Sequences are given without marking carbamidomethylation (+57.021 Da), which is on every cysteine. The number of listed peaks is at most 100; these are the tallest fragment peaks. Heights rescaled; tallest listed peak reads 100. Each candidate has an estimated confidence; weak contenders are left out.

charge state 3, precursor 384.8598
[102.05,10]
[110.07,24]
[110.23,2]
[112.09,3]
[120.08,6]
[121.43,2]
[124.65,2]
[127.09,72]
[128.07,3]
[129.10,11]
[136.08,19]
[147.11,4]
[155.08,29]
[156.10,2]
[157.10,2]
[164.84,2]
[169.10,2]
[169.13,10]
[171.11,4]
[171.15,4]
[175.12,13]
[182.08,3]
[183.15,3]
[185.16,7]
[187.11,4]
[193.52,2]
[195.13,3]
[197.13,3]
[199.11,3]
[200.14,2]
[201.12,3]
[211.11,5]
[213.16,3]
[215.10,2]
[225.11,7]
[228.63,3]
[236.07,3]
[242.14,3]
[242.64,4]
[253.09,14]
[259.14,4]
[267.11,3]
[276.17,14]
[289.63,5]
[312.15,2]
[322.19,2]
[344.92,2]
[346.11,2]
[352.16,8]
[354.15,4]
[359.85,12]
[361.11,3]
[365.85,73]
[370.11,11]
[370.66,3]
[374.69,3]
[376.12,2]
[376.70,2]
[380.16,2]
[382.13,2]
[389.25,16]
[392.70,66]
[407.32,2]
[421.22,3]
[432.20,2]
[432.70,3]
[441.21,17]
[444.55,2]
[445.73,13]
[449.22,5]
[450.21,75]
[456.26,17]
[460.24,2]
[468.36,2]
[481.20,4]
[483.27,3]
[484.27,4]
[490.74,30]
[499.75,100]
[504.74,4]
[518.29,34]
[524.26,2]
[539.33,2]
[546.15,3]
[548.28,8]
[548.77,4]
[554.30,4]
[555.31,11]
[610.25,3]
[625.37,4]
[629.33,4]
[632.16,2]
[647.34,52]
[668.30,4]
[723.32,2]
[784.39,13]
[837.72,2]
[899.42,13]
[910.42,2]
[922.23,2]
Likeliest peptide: GPVDHEELTR
Confidence in the match: 0.99
Modified residues: none; Formula: C48H77N15O18; Calculated mass: 1151.5571 Da; Matched intensity: 72%; Bond coverage: 9 of 9; From protein: Cyclin-dependent kinase inhibitor 1B (CDKN1B, P46527); Neutral mass: 1151.558 Da
Fragment matches:
| m/z | ion |
|---|---|
| 175.12 | y(1) |
| 276.17 | y(2) |
| 389.25 | y(3) |
| 195.13 | y(3)^2 |
| 518.29 | y(4) |
| 647.34 | y(5) |
| 784.39 | y(6) |
| 392.70 | y(6)^2 |
| 899.42 | y(7) |
| 450.21 | y(7)^2 |
| 499.75 | y(8)^2 |
| 548.28 | y(9)^2 |
| 365.85 | y(9)^3 |
| 155.08 | b(2) |
| 259.14 | y(2)-NH3 |
| 629.33 | y(5)-H2O |
| 441.21 | y(7)-H2O^2 |
| 490.74 | y(8)-H2O^2 |
| 127.09 | a(2) |
| 169.13 | int PV-CO |
| 187.11 | int VD-CO |
| 197.13 | int PV |
| 215.10 | int VD |
| 253.09 | int DH |
| 267.11 | int HE |
| 312.15 | int PVD |
| 352.16 | int VDH |
| 449.22 | int PVDH |
| 481.20 | int VDHE |
| 102.05 | immonium E |
| 110.07 | immonium H |
| 112.09 | immonium R-NH3 |

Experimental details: The sample originates from Homo sapiens. The fragments were produced by HCD.